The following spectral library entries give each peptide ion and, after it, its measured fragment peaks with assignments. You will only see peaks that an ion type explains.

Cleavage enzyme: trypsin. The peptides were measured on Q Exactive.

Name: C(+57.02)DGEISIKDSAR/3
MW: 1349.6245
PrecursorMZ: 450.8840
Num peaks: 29
102.0557 202 immonium E
133.0434 386 a1
141.0660 83 int SA-H2O
145.0612 41 int DG-CO
158.0928 38 y1-NH3
159.0767 118 int SA
173.0554 139 int DG
173.1287 227 int IS-CO
175.1195 283 y1
187.0710 155 int GE
201.1241 73 int IS
215.1396 107 int EI-CO
243.1360 32 int EI
248.0708 34 a2
276.0660 41 b2
280.1453 34 y5-NH3(2+)
284.0871 36 int DGE-H2O
302.1000 182 int DGE
333.0860 48 b3
333.1888 530 y3
445.2587 109 y8(2+)
448.2179 452 y4
462.1260 52 b4
559.2840 39 y5-NH3
576.3118 777 y5
689.3931 151 y6
759.4020 38 y7-NH3
776.4271 999 y7
889.5109 117 y8
Match probability: 99%

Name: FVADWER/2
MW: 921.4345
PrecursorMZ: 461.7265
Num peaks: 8
102.0558 38 immonium E
120.0816 999 immonium F
175.1196 96 y1
219.1499 194 a2
490.2432 105 y3
605.2721 26 y4
676.3069 274 y5
775.3698 23 y6
Match probability: 99%

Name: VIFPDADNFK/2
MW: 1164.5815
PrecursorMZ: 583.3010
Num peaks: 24
120.0815 839 immonium F
129.1026 333 y1-H2O
130.0869 94 y1-NH3
147.1131 153 y1
185.0927 64 int PD-CO
185.1654 999 a2
187.0721 45 int DA
213.0878 135 int PD
213.1603 479 b2
217.1352 71 int FP-CO
230.0770 35 int DN
245.1299 45 int FP
284.1243 79 int PDA
294.1818 108 y2
391.1997 54 y3-NH3
399.1517 171 int PDAD
408.2255 159 y3
513.1964 82 int PDADN
523.2515 69 y4
594.2897 240 y5
709.3179 305 y6
789.3423 71 y7-NH3
806.3693 937 y7
953.4337 157 y8
Match probability: 99%